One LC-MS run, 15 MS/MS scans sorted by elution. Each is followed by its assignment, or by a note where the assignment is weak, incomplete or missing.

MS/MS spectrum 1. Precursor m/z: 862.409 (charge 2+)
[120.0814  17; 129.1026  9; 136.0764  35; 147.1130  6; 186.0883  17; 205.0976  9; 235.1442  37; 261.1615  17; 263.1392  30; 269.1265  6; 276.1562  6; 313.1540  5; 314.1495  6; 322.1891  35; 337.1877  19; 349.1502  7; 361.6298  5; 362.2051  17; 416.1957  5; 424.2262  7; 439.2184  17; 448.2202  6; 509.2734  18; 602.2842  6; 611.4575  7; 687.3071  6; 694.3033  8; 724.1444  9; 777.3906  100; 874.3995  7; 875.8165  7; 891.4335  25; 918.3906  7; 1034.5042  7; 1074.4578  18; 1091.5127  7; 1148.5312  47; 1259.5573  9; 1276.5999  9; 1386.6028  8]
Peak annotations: 147.1130 -> y1, 362.2051 -> y4, 509.2734 -> y5, 777.3906 -> y8, 891.4335 -> y9, 1091.5127 -> y11, 1148.5312 -> y12, 1276.5999 -> y13, 263.1392 -> b2, 448.2202 -> b4, 129.1026 -> y1-H2O, 874.3995 -> y9-NH3, 1259.5573 -> y13-NH3, 235.1442 -> a2, 186.0883 -> internal-GQ, 269.1265 -> internal-NPG, 349.1502 -> internal-YGQ, 416.1957 -> internal-PGNF, 120.0814 -> Imm-F, 136.0764 -> Imm-Y
Match: VYGQQGGE(+14.02)NPGNFSGAK [fairly high, 90%]
Monoisotopic mass: 1722.7962 Da
Bonds covered: 9 of 16

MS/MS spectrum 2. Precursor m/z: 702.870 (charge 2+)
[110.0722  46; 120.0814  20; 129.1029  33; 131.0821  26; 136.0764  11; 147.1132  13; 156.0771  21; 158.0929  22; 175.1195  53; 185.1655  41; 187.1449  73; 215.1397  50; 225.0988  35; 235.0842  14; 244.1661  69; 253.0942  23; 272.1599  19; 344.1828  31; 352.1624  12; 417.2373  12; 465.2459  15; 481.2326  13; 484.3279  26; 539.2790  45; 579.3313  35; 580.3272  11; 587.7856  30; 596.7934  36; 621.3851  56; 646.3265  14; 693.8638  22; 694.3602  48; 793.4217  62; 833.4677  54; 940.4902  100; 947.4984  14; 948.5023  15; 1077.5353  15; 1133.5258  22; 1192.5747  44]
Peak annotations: 175.1195 -> y1, 579.3313 -> y4, 694.3602 -> y5, 793.4217 -> y6, 940.4902 -> y7, 539.2790 -> y8²⁺, 1192.5747 -> y9, 596.7934 -> y9²⁺, 646.3265 -> y10²⁺, 465.2459 -> b4, 158.0929 -> y1-NH3, 587.7856 -> y9-H2O²⁺, 185.1655 -> a2, 693.8638 -> prec-H2O²⁺, 225.0988 -> internal-N(+0.98)H-CO, 253.0942 -> internal-N(+0.98)H, 352.1624 -> internal-VN(+0.98)H, 110.0722 -> Imm-H, 120.0814 -> Imm-F
Match: LVN(+0.98)HFVDEFKR [high, 99%]
Monoisotopic mass: 1403.7197 Da
Bonds covered: 8 of 10

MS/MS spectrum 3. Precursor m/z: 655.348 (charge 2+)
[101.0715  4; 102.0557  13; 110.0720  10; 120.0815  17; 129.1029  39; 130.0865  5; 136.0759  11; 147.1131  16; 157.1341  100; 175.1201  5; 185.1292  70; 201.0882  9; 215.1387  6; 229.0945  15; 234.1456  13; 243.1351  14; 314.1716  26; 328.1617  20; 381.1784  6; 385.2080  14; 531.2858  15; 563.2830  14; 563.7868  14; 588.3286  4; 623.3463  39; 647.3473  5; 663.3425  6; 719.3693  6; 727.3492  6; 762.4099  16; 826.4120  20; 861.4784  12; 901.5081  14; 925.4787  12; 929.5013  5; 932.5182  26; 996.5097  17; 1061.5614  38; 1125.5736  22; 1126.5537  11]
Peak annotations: nothing assigned
Match: not identified

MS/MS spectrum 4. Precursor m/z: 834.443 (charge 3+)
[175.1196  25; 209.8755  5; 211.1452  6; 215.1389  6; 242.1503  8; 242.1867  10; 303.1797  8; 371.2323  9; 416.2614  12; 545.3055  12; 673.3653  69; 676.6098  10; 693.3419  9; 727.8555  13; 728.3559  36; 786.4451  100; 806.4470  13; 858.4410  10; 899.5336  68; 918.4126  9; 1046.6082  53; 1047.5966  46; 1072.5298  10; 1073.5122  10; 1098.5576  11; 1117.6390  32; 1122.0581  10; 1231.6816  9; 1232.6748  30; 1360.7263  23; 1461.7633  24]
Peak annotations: 175.1196 -> y1, 303.1797 -> y2, 416.2614 -> y3, 545.3055 -> y4, 673.3653 -> y5, 786.4451 -> y6, 899.5336 -> y7, 1046.6082 -> y8, 1117.6390 -> y9, 1232.6748 -> y10, 1360.7263 -> y11, 1461.7633 -> y12, 242.1867 -> b2, 371.2323 -> b3, 728.3559 -> b13²⁺, 858.4410 -> b15²⁺, 1122.0581 -> y19-NH3²⁺, 242.1503 -> internal-LQ
Match: IKESM(+15.99)VAHQTQN(+0.98)AFLLQEIQR [low, 60%] or IKESM(+15.99)VAHQTQ(+0.98)NAFLLQEIQR [very low, 25%] or IKESM(+15.99)VAHQTQNAFLLQEIQR with an M+1 precursor [very low, 10%]

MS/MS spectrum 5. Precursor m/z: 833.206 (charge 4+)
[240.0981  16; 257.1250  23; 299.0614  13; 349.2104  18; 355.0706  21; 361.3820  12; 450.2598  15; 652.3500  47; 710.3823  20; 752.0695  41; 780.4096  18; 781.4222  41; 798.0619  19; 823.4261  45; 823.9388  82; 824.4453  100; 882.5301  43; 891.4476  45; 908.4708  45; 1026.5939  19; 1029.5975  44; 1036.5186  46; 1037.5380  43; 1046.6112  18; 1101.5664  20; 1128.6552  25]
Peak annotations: 349.2104 -> y3, 450.2598 -> y4, 652.3500 -> y6, 780.4096 -> y7, 908.4708 -> y8, 1036.5186 -> y9, 882.5301 -> b8, 1029.5975 -> b9, 1128.6552 -> b10, 891.4476 -> y8-NH3, 710.3823 -> internal-PQKQEV
Match: ILKADVLEFVPQKQEVAQQQQQQTTTTTK with an M+1 precursor [low, 60%] or ILKADVLEFVPQKQEVAQ(+0.98)QQQQQTTTTTK [very low, 5%] or ILKADVLEFVPQKQ(+0.98)EVAQQQQQQTTTTTK [very low, 5%] or ILKADVLEFVPQKQEVAQQ(+0.98)QQQQTTTTTK [very low, 5%]

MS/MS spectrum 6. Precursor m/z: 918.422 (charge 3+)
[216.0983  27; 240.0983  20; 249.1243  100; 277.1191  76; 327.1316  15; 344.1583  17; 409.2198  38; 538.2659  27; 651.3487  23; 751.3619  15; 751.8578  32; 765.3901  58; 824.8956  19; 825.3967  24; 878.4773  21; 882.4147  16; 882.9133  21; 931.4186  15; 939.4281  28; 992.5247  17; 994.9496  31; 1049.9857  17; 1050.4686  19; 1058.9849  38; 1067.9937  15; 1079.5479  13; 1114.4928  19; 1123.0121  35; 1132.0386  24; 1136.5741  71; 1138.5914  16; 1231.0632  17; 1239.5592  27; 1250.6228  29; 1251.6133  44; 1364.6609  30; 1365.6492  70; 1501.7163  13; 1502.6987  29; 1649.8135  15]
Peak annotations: 409.2198 -> y3, 538.2659 -> y4, 651.3487 -> y5, 765.3901 -> y6, 878.4773 -> y7, 992.5247 -> y8, 1079.5479 -> y9, 1136.5741 -> y10, 1251.6133 -> y11, 1365.6492 -> y12, 1502.6987 -> y13, 751.8578 -> y13²⁺, 825.3967 -> y14²⁺, 882.4147 -> y15²⁺, 939.4281 -> y16²⁺, 277.1191 -> b2, 994.9496 -> y17-NH3²⁺, 1058.9849 -> y18-NH3²⁺, 1123.0121 -> y19-NH3²⁺, 249.1243 -> a2, 216.0983 -> internal-SQ, 344.1583 -> internal-SQQ, 882.9133 -> y15²⁺ M+1
Match: FESQQQQNNFHNN(+0.98)GSNINLESFR [low, 40%] or FESQQQQNN(+0.98)FHNNGSNINLESFR [very low, 35%] or FESQQQQNNFHN(+0.98)NGSNINLESFR [very low, 15%]

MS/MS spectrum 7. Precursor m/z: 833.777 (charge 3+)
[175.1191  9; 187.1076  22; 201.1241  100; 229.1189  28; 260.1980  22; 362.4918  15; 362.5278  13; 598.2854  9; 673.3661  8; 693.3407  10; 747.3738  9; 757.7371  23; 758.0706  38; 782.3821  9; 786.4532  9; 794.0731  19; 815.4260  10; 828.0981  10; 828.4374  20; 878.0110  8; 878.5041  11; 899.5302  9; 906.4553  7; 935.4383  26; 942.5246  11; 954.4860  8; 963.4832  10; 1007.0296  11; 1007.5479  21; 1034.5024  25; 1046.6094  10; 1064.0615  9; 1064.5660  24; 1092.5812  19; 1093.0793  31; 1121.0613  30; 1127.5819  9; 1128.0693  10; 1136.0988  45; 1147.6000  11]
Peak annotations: 260.1980 -> y2, 878.0110 -> y14²⁺, 942.5246 -> y15²⁺, 1007.0296 -> y16²⁺, 1064.0615 -> y17²⁺, 1092.5812 -> y18²⁺, 1136.0988 -> y19²⁺, 757.7371 -> y19³⁺, 229.1189 -> b2, 935.4383 -> b16²⁺, 1127.5819 -> y19-NH3²⁺, 201.1241 -> a2, 828.0981 -> prec-NH3³⁺, 758.0706 -> y19³⁺ M+1, 828.4374 -> prec-NH3³⁺ M+1, 1093.0793 -> y18²⁺ M+1
Match: DLSGNEESK(+58.01)RPENLEILKEIK [very low, 20%] or DLSGNEESKRPENLEILK(+58.01)EIK [very low, 15%]

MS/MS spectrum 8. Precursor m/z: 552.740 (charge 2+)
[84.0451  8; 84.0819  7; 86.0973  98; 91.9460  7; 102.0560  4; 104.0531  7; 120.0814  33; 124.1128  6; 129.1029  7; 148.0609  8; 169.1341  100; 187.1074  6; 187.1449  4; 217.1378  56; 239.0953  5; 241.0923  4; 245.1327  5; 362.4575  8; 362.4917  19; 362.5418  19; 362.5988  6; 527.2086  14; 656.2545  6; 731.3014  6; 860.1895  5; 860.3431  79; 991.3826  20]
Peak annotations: 527.2086 -> y6, 656.2545 -> y7, 860.3431 -> y9, 991.3826 -> y10, 245.1327 -> b2, 217.1378 -> a2, 84.0451 -> Imm-E-H2O, 86.0973 -> Imm-L/I, 102.0560 -> Imm-E, 104.0531 -> Imm-M, 120.0814 -> Imm-F
Match: LMGFEGGVGSE, carrying a sodium ion in place of a proton (+21.982 Da) at an undetermined site [low, 40%]

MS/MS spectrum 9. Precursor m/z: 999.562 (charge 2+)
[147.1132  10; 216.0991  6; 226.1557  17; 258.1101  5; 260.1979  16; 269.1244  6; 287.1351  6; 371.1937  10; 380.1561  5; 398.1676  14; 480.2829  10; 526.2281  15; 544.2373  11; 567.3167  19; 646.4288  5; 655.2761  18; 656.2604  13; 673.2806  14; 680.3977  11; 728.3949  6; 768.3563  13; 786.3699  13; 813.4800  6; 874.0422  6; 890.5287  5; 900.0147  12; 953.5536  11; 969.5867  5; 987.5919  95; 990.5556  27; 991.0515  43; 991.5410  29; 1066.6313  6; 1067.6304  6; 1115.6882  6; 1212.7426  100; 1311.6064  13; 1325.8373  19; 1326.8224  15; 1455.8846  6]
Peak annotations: 147.1132 -> y1, 260.1979 -> y2, 480.2829 -> y4, 567.3167 -> y5, 680.3977 -> y6, 890.5287 -> y8, 987.5919 -> y9, 1115.6882 -> y10, 1212.7426 -> y11, 1325.8373 -> y12, 900.0147 -> y16²⁺, 287.1351 -> b3, 544.2373 -> b5, 673.2806 -> b6, 786.3699 -> b7, 969.5867 -> y9-H2O, 269.1244 -> b3-H2O, 398.1676 -> b4-NH3, 526.2281 -> b5-H2O, 655.2761 -> b6-H2O, 656.2604 -> b6-NH3, 768.3563 -> b7-H2O, 990.5556 -> prec-H2O²⁺, 991.0515 -> prec-NH3²⁺, 216.0991 -> internal-SQ, 226.1557 -> internal-PK, 258.1101 -> internal-QQ(+0.98), 646.4288 -> internal-PKPPIL
Match: QASQQ(+0.98)ELPKPPILSGYLK [low, 60%] or QASQ(+0.98)QELPKPPILSGYLK [low, 40%]

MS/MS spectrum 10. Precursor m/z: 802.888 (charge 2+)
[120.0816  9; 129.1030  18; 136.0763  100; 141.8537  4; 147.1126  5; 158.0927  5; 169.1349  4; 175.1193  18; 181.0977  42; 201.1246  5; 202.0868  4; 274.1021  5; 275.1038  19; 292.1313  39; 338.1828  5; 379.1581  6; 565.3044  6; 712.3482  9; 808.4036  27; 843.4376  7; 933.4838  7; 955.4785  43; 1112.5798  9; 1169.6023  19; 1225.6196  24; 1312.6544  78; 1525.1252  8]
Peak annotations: 175.1193 -> y1, 338.1828 -> y2, 565.3044 -> y4, 808.4036 -> y6, 955.4785 -> y7, 1225.6196 -> y11, 1312.6544 -> y12, 292.1313 -> b2, 379.1581 -> b3, 158.0927 -> y1-NH3, 712.3482 -> y13-NH3²⁺, 275.1038 -> b2-NH3, 120.0816 -> Imm-F, 136.0763 -> Imm-Y
Match: YQSGGGVFGWNLYR with an M+1 precursor [high, 99%]
Monoisotopic mass: 1602.7579 Da
Bonds covered: 7 of 13

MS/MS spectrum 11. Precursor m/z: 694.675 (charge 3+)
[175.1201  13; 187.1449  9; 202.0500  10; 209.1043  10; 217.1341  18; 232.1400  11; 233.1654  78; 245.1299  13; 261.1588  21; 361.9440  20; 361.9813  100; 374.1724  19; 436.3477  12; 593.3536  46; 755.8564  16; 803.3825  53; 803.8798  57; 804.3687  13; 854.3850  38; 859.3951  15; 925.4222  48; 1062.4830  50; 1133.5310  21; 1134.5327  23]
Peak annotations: 175.1201 -> y1, 232.1400 -> y2, 854.3850 -> y7, 925.4222 -> y8, 1062.4830 -> y9, 1133.5310 -> y10, 803.3825 -> y14²⁺, 261.1588 -> b2, 233.1654 -> a2, 209.1043 -> internal-AH, 217.1341 -> internal-PF-CO, 245.1299 -> internal-PF, 374.1724 -> internal-PFE, 803.8798 -> y14²⁺ M+1, 1134.5327 -> y10 M+1
Match: FLSQPFEVAHAFTNMEGR with an M+1 precursor [fairly high, 90%]
Monoisotopic mass: 2079.9836 Da
Bonds covered: 8 of 17

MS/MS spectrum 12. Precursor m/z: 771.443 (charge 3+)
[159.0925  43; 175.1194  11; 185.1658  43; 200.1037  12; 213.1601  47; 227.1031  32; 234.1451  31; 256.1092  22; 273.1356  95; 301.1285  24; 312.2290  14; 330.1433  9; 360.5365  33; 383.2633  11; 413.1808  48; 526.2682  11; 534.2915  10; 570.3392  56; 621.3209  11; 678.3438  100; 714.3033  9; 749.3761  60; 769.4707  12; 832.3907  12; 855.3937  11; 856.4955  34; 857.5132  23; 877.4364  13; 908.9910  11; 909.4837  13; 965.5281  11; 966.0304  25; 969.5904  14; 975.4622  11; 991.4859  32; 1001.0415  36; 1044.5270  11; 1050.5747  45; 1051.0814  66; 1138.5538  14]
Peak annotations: 175.1194 -> y1, 570.3392 -> y5, 769.4707 -> y7, 856.4955 -> y8, 969.5904 -> y9, 908.9910 -> y17²⁺, 965.5281 -> y18²⁺, 1001.0415 -> y19²⁺, 1050.5747 -> y20²⁺, 213.1601 -> b2, 312.2290 -> b3, 383.2633 -> b4, 1044.5270 -> b10, 185.1658 -> a2, 1051.0814 -> y20²⁺ M+1
Match: VIVAIENPADISVISAKPLGQR, carrying a sodium ion in place of a proton (+21.982 Da) at an undetermined site [low, 40%]

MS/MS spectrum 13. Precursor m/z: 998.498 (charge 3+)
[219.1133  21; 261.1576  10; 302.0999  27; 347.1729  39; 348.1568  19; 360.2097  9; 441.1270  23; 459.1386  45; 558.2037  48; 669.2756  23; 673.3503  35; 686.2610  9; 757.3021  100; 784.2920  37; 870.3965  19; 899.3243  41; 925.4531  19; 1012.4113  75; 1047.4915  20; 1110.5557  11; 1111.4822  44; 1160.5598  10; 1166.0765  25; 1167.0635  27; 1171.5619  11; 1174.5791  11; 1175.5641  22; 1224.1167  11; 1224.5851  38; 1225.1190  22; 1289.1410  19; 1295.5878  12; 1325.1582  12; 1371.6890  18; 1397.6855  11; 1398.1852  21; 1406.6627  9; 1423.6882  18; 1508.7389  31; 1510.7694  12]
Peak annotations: 261.1576 -> y2, 673.3503 -> y6, 1171.5619 -> y11, 1371.6890 -> y13, 1508.7389 -> y14, 925.4531 -> y17²⁺, 1174.5791 -> y21²⁺, 1224.1167 -> y22²⁺, 1397.6855 -> y25²⁺, 347.1729 -> b3, 1110.5557 -> b20²⁺, 1166.0765 -> y21-NH3²⁺, 348.1568 -> internal-FAE, 1398.1852 -> y25²⁺ M+1
Match: AQFAEVQEQLNQVHSLVD(-18.01)SNTPSDLNK [very low, 30%]

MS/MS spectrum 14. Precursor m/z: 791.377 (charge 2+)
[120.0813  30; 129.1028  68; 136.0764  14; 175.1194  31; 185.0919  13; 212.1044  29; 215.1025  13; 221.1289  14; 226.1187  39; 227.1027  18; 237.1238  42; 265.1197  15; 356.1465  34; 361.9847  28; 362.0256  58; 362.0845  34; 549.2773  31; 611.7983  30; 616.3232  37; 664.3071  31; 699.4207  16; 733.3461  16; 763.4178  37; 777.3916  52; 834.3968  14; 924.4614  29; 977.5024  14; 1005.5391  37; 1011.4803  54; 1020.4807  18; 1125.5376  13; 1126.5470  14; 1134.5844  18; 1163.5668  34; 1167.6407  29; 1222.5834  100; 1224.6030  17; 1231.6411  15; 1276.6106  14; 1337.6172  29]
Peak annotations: 175.1194 -> y1, 549.2773 -> y4, 664.3071 -> y5, 777.3916 -> y6, 924.4614 -> y7, 1125.5376 -> y9, 1222.5834 -> y10, 611.7983 -> y10²⁺, 1337.6172 -> y11, 226.1187 -> b3-H2O, 120.0813 -> Imm-F, 1126.5470 -> y9 M+1
Match: GSVDPNSFLDTWSR with an M+1 precursor [high, 99%]
Monoisotopic mass: 1579.7267 Da
Bonds covered: 8 of 13

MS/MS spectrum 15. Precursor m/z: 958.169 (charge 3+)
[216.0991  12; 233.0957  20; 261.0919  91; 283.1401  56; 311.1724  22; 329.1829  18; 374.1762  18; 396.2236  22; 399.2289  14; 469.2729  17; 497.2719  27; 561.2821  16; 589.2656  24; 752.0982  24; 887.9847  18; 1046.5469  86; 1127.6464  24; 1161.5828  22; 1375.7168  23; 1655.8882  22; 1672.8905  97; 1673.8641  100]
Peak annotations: 561.2821 -> y4, 1046.5469 -> y8, 1161.5828 -> y9, 1375.7168 -> y11, 1672.8905 -> y14, 261.0919 -> b2, 374.1762 -> b3, 589.2656 -> b5, 233.0957 -> a2, 216.0991 -> internal-SQ, 311.1724 -> internal-ISQ-H2O, 329.1829 -> internal-ISQ, 399.2289 -> internal-LTPS
Match: MEISQIPAN(+0.98)LTPSLTIDPIQFNHYK with an M+1 precursor [low, 45%] or MEISQIPANLTPSLTIDPIQFNHYK with an M+2 precursor [low, 40%]

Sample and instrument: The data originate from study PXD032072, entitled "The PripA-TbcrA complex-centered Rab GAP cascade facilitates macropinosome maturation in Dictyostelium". The biological source of the sample is Dictyostelium discoideum. Digestion enzyme: trypsin. Mass spectrometer: Q Exactive. Fragmentation method: HCD.